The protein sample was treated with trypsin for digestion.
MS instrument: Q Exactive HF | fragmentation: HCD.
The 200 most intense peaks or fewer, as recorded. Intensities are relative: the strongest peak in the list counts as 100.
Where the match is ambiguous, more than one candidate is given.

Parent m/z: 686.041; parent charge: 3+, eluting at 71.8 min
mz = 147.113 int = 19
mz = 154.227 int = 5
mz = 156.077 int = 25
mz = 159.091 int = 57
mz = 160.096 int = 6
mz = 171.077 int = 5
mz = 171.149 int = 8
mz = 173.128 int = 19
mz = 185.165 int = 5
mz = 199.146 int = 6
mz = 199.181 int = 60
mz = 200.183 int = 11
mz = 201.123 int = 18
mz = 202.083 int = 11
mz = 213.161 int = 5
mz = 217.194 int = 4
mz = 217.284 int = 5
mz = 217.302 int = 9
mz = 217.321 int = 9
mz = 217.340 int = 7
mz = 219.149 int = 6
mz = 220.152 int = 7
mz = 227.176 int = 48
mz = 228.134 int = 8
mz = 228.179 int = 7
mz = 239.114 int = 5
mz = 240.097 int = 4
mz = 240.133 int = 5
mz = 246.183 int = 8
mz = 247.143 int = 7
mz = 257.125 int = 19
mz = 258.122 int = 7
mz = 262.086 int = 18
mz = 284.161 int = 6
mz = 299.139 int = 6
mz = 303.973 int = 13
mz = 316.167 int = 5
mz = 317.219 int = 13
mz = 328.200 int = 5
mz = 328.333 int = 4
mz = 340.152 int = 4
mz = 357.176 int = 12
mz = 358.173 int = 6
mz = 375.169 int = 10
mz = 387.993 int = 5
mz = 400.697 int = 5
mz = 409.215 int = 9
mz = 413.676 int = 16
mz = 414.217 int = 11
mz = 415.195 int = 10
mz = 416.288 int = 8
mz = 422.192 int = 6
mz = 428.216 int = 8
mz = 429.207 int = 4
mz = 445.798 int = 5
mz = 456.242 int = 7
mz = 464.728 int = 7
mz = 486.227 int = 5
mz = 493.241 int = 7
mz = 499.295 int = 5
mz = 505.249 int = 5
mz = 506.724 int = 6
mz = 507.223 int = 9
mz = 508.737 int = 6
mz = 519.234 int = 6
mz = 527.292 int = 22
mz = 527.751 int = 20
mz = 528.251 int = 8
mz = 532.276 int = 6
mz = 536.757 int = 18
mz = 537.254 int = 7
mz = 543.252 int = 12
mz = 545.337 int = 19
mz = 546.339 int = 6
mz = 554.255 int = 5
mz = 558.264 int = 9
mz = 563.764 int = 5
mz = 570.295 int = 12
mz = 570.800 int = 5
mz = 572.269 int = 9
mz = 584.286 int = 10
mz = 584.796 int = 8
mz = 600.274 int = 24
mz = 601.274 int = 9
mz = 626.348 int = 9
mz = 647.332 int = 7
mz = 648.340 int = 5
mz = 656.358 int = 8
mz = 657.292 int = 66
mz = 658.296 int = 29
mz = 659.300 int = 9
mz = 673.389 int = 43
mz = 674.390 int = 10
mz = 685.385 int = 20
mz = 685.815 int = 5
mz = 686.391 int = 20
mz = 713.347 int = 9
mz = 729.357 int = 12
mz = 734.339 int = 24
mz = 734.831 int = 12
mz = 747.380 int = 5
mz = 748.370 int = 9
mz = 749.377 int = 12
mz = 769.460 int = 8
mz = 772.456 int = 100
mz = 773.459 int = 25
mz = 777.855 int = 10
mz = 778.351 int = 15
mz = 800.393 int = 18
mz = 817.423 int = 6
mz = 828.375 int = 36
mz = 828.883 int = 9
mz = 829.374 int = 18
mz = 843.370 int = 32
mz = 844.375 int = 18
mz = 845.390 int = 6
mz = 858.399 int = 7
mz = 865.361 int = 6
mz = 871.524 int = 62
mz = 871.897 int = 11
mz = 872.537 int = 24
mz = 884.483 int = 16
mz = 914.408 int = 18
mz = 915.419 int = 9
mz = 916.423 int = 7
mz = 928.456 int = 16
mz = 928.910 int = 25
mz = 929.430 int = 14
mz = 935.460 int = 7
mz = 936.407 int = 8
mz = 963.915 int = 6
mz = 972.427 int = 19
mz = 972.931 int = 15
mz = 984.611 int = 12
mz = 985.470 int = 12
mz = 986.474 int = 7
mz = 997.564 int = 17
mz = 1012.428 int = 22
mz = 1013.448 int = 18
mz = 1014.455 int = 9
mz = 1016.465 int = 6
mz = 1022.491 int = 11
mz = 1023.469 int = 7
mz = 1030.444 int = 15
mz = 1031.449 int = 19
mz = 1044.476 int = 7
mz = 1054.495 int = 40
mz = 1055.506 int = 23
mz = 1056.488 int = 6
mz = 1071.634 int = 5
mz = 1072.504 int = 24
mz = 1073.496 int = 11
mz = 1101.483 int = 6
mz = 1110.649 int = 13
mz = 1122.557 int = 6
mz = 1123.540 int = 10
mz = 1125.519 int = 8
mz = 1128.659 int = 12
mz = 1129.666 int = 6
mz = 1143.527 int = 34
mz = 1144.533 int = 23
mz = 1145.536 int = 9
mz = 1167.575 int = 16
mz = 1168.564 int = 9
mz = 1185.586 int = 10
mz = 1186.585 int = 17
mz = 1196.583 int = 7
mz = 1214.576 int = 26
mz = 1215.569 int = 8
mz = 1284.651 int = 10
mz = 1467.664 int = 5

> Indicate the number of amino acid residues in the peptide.
It contains 19 residues.

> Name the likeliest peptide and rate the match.
  LYHISDAQGSLVVQEVAVK [high]

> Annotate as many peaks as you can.
ion	m/z
y7	772.46
y8	871.52
y6	673.39
b10-H2O	1054.50
y7 13C	773.46
b10	1072.50
b10-H2O 13C	1055.51
b4	527.29
b10-H2O^2+	527.75
y1	147.11
internal AQG	257.13
y5	545.34
b7	800.39
b10^2+	536.76
b8	928.46
b11-H2O	1167.58
y11-H2O	1110.65
y3	317.22
b9	985.47
internal VQE	357.18
b6	729.36
y11	1128.66
y9	984.61
b3	414.22
b11-H2O^2+	584.29
b11	1185.59
b12	1284.65
y6 13C	674.39
b11-NH3	1168.56
b11-NH3^2+	584.80
y2	246.18
b10-H2O^2+ 13C	528.25
y6-NH3	656.36
y4	416.29
internal QEVA	428.22
b8^2+	464.73
b9^2+	493.24
internal VVQE	456.24
b10^2+ 13C	537.25
b9 13C	986.47
y5 13C	546.34
y11 13C	1129.67
y10	1071.63
b7^2+	400.70
b14-H2O^2+	747.38

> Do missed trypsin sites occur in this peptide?
No missed sites.

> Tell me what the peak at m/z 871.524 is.
The annotation at m/z 871.524 is y8, which stands for the last 8 residues (VVQEVAVK), charge 1+.

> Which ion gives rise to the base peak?
m/z 772.456 corresponds to y7, i.e. the last 7 residues (VQEVAVK), charge 1+.